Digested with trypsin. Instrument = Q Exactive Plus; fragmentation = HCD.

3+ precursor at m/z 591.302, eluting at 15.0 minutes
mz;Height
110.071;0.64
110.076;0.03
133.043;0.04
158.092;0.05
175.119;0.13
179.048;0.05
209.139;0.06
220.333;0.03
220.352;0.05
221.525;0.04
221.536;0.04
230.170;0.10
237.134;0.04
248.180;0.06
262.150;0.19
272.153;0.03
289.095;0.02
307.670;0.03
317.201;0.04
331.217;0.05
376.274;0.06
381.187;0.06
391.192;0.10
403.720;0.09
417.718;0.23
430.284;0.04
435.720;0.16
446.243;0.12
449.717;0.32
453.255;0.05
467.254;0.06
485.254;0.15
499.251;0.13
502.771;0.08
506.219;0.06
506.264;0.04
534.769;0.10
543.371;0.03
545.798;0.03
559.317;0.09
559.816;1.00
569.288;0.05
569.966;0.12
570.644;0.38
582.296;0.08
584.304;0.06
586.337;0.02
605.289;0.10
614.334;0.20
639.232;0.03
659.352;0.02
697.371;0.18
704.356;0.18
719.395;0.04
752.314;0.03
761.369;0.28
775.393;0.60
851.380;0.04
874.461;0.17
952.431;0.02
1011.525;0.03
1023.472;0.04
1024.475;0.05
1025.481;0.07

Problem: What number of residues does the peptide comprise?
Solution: 14 residues.

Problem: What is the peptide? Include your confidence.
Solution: (+229.16)-SEPAM(+15.99)HVAVVDESR
Reliability: firm

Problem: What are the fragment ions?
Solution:
175.119	y_1 +R
262.150	y_2 +S
391.192	y_3 +E
506.219	y_4 +D
605.289	y_5 +V
704.356	y_6 +V
775.393	y_7 +A
874.461	y_8 +V
1011.525	y_9 +H
506.264	y_9^2+
317.201	b_1 +(+229.16)-S
446.243	b_2 +E
614.334	b_4 +PA
761.369	b_5 +M(+15.99)
449.717	b_6^2+ +H
499.251	b_7^2+ +V
534.769	b_8^2+ +A
584.304	b_9^2+ +V
158.092	y_1-17
697.371	b_5-64
586.337	a_4
569.966	prec-64^3+
209.139	internal HV-28
237.134	internal HV
110.071	imm(H)
230.170	tag ion

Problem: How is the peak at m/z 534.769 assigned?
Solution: It is b_8^2+ at m/z 534.769: the first 8 residues (SEPAMHVA), charge 2+.

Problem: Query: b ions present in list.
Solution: b1, b2, b4, b5, b6, b7, b8 and b9.

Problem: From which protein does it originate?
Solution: OmpH family outer membrane protein (E8L03_09855, A0ABX6NF63), residues 89 to 102 (shared; other genes: 1).

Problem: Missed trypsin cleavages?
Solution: It has none.